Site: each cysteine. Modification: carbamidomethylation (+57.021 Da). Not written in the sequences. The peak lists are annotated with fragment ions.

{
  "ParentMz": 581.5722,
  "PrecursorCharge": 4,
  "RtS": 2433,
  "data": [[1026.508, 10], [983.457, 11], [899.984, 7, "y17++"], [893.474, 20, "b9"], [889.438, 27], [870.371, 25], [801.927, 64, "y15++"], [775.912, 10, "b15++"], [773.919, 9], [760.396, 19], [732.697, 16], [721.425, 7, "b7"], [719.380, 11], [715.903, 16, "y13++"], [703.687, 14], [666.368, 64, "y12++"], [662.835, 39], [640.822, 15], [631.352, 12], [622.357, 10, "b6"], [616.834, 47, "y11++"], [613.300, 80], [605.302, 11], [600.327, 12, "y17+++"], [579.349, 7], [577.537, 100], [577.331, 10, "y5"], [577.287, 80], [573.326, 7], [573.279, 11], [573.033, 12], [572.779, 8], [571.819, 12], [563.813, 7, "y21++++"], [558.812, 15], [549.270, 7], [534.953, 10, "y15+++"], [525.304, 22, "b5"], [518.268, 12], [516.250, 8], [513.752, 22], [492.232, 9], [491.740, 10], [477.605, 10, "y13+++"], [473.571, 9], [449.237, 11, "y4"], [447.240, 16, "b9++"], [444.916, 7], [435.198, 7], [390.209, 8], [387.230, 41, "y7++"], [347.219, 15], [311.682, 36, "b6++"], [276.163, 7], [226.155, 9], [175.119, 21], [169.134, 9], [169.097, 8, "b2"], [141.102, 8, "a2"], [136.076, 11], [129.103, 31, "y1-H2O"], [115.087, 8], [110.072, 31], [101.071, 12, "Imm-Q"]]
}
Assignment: APKVEPVGDVVSTRDPVKSQSK
Reliability: very strong, 99%
Runners-up: none close
PTMs: none
Formula: C100H171N29O34
Calculated mass: 2322.2543 Da
Matched intensity: 39%
Source protein: Proliferation marker protein Ki-67 (MKI67, P46013)
Protein positions: 2965-2986
Order not shown by the fragments: K3-E5, G8-D9, S12-D15, P16-V17, S19-K22
Further peaks fit a co-eluting peptide: QSAERNSNLVGAAHEELQQSR [z=4] - y1 175.12, y3 390.21, y4 518.27, y5 631.35, y6 760.40, y7 889.44

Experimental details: The sample comes from Homo sapiens. Protease for the digest: trypsin. The peptide ions were fragmented by HCD.